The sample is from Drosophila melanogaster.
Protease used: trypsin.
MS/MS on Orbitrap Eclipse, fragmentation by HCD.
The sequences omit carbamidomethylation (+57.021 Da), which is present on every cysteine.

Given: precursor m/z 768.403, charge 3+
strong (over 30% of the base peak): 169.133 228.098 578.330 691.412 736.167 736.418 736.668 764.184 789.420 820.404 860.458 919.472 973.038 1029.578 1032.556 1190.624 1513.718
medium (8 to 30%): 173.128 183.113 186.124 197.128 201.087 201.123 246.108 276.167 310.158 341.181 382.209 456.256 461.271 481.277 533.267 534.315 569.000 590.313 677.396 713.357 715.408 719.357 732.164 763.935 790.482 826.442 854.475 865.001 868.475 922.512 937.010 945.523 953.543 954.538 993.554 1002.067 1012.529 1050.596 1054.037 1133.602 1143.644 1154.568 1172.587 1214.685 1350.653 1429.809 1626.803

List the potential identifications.
VPPNGLVIYCGTIVTEEGKEK
Assignment confidence: 99%

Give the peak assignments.
461.271	y4
590.313	y5
719.357	y6
820.404	y7
919.472	y8
1032.556	y9
1133.602	y10
1190.624	y11
1350.653	y12
1513.718	y13
1626.803	y14
1054.037	y19++
197.128	b2
578.330	b6
677.396	b7
790.482	b8
953.543	b9
276.167	b3-H2O
169.133	a2
382.209	PNGL internal
481.277	PNGLV internal

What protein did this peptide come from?
Eukaryotic peptide chain release factor subunit 1 (eRF1, Q9VPH7), residues 88 to 108.

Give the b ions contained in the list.
b2, b6, b7, b8 and b9.